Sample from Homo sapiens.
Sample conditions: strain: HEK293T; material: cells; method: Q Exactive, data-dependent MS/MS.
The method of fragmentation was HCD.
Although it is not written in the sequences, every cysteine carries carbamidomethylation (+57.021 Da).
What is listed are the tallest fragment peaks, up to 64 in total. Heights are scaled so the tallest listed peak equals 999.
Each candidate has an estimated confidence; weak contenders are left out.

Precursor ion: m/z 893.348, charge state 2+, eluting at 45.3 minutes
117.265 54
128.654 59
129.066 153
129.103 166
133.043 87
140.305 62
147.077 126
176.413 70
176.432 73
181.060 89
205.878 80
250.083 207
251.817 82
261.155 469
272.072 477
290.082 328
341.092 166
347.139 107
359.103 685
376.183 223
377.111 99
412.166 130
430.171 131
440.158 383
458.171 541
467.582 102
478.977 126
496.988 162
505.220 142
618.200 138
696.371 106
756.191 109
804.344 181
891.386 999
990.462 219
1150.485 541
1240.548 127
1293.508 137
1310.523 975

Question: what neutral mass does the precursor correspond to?
Using (m/z − 1.00728) × 2, the mass is 1784.681 Da.

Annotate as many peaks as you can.
261.155 (y2 +NK), 376.183 (y3 +D), 505.220 (y4 +E), 804.344 (y7 +NNA), 891.386 (y8 +S), 990.462 (y9 +V), 1150.485 (y10 +C), 1310.523 (y11 +C), 290.082 (b2 +EC), 377.111 (b3 +S), 129.103 (y1-H2O), 1293.508 (y11-NH3), 272.072 (b2-H2O), 359.103 (b3-H2O), 458.171 (b4-H2O), 618.200 (b5-H2O), 347.139 (internal CSV), 133.043 (immonium C(cam))

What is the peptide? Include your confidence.
* ECSVCCVSNNAEDNK [99%]

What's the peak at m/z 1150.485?
m/z 1150.485 is identified as y10, representing the last 10 residues (CVSNNAEDNK), charge 1+.